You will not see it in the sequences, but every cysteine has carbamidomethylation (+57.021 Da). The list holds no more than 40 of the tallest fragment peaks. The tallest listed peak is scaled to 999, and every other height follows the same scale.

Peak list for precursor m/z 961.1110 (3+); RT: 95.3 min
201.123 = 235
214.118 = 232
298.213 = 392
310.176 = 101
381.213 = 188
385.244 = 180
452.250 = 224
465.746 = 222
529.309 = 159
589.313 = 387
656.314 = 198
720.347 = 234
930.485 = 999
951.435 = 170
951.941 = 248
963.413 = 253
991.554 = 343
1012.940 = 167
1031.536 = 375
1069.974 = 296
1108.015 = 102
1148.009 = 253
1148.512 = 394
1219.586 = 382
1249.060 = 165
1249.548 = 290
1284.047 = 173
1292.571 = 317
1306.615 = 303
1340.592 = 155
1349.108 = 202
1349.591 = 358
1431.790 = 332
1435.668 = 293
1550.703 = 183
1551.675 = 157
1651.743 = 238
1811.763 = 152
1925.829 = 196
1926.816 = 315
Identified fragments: 310.176 -> y2, 381.213 -> y3, 452.250 -> y4, 589.313 -> y5, 720.347 -> y6, 930.485 -> y8, 465.746 -> y8 2+, 1031.536 -> y9, 1219.586 -> y11, 1306.615 -> y12, 1435.668 -> y13, 1550.703 -> y14, 1651.743 -> y15, 1811.763 -> y16, 1925.829 -> y17, 963.413 -> y17 2+, 1012.940 -> y18 2+, 1069.974 -> y19 2+, 1148.009 -> y21 2+, 1249.060 -> y23 2+, 1292.571 -> y24 2+, 1349.108 -> y25 2+, 298.213 -> b3, 385.244 -> b4, 1284.047 -> y24-NH3 2+, 1340.592 -> y25-NH3 2+, 201.123 -> internal LS, 214.118 -> internal VN, 1148.512 -> y21 2+ M+1
Matches:
#1 AILSSDGVNVNCTDESGMTPLMHAAYK (confidence 99%)
Elemental formula: C120H193N33O43S3
Calculated monoisotopic mass: 2880.3092 Da
Cleavages seen: 20 of 26
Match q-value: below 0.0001
Measured neutral mass: 2880.311 Da
Stretches of unproven order: A1-I2, S5-D6, G7-V8, G17-M18, P20-L21, Y26-K27

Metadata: The sample comes from Nematostella vectensis. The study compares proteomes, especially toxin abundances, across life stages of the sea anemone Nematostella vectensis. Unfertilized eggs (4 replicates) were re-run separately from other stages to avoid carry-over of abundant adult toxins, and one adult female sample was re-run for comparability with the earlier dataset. Eggs dejellied with cysteine; lysis in 8 M urea/ammonium bicarbonate, DTT/iodoacetamide, trypsin digestion, C18 StageTip desalting; nanoUHPLC 180-min gradient on 50 cm PepMap C18, Q Exactive Plus, data-dependent top-15 HCD. enzyme=trypsin. Precursors were fragmented using HCD.